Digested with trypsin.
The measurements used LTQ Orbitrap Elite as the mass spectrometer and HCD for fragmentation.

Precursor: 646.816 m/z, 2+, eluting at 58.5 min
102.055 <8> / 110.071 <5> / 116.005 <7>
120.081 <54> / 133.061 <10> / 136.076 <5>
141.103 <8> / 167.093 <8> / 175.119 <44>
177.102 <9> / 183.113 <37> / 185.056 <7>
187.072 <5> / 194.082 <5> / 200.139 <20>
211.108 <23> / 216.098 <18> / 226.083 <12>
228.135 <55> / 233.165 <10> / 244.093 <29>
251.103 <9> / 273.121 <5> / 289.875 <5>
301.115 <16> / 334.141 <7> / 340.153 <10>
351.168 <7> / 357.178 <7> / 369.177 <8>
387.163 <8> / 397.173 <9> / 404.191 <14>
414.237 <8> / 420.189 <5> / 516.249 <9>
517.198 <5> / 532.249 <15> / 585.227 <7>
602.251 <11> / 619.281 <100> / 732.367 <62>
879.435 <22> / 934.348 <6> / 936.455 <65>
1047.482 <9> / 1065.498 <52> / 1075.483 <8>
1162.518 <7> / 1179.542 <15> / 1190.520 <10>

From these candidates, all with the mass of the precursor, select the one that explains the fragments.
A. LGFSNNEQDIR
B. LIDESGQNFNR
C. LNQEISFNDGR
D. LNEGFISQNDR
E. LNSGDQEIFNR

D

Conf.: 0.99
Fragment matches: 102.055 (immonium E) | 120.081 (immonium F) | 175.119 (y1) | 187.072 (int. EG) | 200.139 (a2) | 211.108 (b2-NH3) | 216.098 (int. SQ) | 226.083 (int. NE-H2O) | 228.135 (b2) | 244.093 (int. NE) | 273.121 (y2-NH3) | 301.115 (int. NEG) | 334.141 (int. EGF) | 340.153 (b3-NH3) | 357.178 (b3) | 387.163 (y3-NH3) | 397.173 (b4-NH3) | 404.191 (y3) | 532.249 (y4) | 602.251 (y5-NH3) | 619.281 (y5) | 732.367 (y6) | 879.435 (y7) | 936.455 (y8) | 1047.482 (y9-H2O) | 1065.498 (y9) | 1162.518 (y10-NH3) | 1179.542 (y10)